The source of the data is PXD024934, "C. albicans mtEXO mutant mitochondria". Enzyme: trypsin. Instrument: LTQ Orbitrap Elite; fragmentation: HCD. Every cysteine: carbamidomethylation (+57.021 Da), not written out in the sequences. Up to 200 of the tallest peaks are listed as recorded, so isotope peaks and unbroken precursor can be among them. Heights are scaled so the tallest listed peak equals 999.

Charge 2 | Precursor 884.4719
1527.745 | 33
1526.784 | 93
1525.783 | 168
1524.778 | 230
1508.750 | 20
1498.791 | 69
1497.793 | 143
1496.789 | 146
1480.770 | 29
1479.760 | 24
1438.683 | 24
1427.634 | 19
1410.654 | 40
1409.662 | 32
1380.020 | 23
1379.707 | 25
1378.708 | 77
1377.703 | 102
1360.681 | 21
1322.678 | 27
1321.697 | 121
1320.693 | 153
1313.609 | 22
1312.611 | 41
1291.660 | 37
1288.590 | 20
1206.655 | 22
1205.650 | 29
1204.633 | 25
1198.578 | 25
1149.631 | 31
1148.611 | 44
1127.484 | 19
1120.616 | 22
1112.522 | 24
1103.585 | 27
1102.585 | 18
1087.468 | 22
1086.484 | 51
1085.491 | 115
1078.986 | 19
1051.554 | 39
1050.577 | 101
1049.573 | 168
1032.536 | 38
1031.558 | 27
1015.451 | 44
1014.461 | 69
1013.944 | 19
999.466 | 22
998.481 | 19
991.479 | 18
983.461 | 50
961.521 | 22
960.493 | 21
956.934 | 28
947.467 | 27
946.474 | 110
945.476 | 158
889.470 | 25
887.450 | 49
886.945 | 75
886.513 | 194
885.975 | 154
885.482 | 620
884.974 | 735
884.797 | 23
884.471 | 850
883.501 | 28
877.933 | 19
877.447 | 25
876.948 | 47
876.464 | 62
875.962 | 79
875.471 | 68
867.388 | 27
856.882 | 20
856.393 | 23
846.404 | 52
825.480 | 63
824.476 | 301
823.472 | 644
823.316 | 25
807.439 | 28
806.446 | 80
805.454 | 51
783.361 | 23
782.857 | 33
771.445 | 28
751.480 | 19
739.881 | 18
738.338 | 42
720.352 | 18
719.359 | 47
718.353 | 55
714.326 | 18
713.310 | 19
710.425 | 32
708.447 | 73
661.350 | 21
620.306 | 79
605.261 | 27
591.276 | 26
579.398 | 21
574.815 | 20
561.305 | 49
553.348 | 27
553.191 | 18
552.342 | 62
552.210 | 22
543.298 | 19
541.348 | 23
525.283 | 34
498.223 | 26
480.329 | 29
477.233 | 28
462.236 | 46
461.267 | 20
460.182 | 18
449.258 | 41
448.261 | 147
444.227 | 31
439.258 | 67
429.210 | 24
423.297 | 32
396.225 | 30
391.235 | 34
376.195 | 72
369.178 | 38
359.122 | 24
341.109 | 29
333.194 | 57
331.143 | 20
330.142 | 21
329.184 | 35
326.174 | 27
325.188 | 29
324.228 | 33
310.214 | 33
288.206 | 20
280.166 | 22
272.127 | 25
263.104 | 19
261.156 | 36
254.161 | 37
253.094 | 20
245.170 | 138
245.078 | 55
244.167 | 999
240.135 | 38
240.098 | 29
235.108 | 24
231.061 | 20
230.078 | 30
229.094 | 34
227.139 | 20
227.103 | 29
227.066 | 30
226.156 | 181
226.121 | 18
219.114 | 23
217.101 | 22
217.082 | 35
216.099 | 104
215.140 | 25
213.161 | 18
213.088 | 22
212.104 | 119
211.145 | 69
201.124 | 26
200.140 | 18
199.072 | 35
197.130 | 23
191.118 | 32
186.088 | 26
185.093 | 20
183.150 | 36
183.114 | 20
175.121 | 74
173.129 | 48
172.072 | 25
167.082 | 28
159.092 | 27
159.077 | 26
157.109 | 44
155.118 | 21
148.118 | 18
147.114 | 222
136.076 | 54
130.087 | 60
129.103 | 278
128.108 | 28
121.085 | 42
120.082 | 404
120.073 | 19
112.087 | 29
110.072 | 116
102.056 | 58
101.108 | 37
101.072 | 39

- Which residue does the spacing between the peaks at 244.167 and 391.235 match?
  The difference is 147.068, which corresponds to phenylalanine (F), residue mass 147.068.

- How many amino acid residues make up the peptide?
  16 residues.

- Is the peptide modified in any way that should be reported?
  Nope.

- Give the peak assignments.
  101.108 Imm-K
102.056 Imm-E
112.087 Imm-R-NH3
120.082 Imm-F
121.085 Imm-F iso1
129.103 y1-H2O
130.087 y1-NH3
147.114 y1
148.118 y1 iso1
183.150 int(PL-CO)
185.093 int(DP-CO)
211.145 int(PL)
213.088 int(DP)
213.161 int(IV)
217.082 int(ED-CO)
226.156 y2-H2O
227.066 int(ED-H2O)
227.103 int(PE)
227.139 y2-NH3
230.078 int(GDG)
244.167 y2
245.078 int(ED)
245.170 y2 iso1
254.161 b2
272.127 int(VGD)
324.228 int(PLI)
326.174 int(PEV)
391.235 y3
423.297 int(PLIV)
448.261 y4
480.329 b4
498.223 int(PEVGD)
525.283 b9^2
552.342 int(PLIVE)
553.348 int(PLIVE) iso1
574.815 b10^2
579.398 b5
620.306 y6
708.447 b6
805.454 b7-H2O
806.446 b7-NH3
823.472 b7
824.476 b7 iso1
825.480 b7 iso2
875.471 prec-H2O^2
884.471 prec^2
884.974 prec^2 iso1
885.482 prec^2 iso2
945.476 y9
946.474 y9 iso1
1031.558 b9-H2O
1032.536 b9-NH3
1049.573 b9
1050.577 b9 iso1
1148.611 b10
1205.650 b11
1206.655 b11 iso1
1288.590 y12
1320.693 b12
1321.697 b12 iso1
1360.681 b13-NH3
1377.703 b13
1378.708 b13 iso1
1379.707 b13 iso2
1496.789 y14-H2O
1497.793 y14-H2O iso1
1498.791 y14-H2O iso2
1524.778 b14
1525.783 b14 iso1
1526.784 b14 iso2

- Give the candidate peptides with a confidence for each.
  RPLIVEDPEVGDGFPK
Chance of being right: 0.99